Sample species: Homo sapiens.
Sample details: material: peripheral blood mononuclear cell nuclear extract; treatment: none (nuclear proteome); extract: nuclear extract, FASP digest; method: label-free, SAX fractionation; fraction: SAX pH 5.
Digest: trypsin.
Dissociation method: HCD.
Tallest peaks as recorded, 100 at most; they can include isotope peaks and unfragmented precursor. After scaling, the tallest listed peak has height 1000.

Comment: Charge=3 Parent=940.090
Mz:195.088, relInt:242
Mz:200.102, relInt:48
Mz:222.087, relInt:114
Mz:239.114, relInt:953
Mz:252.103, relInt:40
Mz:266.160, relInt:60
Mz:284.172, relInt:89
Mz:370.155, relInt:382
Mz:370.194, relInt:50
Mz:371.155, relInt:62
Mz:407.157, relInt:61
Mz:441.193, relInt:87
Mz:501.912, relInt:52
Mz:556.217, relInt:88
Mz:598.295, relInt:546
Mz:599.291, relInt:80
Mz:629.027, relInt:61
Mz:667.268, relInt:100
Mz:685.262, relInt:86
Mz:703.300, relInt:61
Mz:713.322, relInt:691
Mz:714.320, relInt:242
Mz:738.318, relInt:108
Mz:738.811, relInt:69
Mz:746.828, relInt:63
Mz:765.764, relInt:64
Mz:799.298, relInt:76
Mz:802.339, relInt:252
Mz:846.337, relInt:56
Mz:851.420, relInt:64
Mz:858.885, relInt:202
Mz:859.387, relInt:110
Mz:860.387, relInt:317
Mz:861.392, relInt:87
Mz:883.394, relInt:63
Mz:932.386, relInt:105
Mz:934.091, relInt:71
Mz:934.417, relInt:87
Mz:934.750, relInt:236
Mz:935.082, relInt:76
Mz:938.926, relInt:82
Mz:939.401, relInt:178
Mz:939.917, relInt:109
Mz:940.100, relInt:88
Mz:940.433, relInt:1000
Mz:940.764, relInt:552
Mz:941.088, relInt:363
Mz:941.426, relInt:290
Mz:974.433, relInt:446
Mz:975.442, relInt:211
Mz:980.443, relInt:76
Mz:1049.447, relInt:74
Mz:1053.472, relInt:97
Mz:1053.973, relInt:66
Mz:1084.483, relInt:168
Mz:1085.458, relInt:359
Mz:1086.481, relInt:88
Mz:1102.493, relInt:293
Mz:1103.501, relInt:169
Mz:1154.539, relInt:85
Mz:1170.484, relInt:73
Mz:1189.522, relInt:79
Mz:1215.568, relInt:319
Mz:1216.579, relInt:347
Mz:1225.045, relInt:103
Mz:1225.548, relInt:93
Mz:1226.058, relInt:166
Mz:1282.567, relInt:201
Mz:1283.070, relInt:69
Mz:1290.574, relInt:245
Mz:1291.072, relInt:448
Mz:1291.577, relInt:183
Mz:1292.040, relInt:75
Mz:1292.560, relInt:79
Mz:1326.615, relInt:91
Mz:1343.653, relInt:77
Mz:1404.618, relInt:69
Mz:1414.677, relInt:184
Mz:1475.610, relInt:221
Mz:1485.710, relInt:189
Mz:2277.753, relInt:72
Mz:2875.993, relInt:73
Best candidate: THMADENKNEYAAQLQNFN[Deamidated]GEQHK (confidence 0.99)
Molecular formula: C118H176N36O43S
Monoisotopic mass: 2817.2413 Da
Source protein: Formin-binding protein 1-like (FNBP1L, Q5T0N5)
Position in protein: 179-202
Assignments:
mz,ion
284.172,y2
598.295,y5
713.322,y6
860.387,y7
974.433,y8
1102.493,y9
1215.568,y10
1343.653,y11
1414.677,y12
1485.710,y13
1189.522,y20++
1225.045,y21++
1290.574,y22++
239.114,b2
370.155,b3
441.193,b4
556.217,b5
685.262,b6
799.298,b7
1170.484,b10
667.268,b11++
1475.610,b13
738.318,b13++
802.339,b14++
858.885,b15++
1053.472,b18++
266.160,y2-H2O
1084.483,y9-H2O
1085.458,y9-NH3
599.291,y10-H2O++
1326.615,y11-NH3
934.091,precursor-H2O+++
200.102,internal AQ
407.157,internal NEY
371.155,b3 iso1
714.320,y6 iso1
859.387,b15++ iso1
861.392,y7 iso1
934.417,precursor-H2O+++ iso1
934.750,precursor-H2O+++ iso2
935.082,precursor-H2O+++ iso3
975.442,y8 iso1
1053.973,b18++ iso1
1103.501,y9 iso1
1216.579,y10 iso1
1225.548,y21++ iso1
1226.058,y21++ iso2
1291.072,y22++ iso1
1291.577,y22++ iso2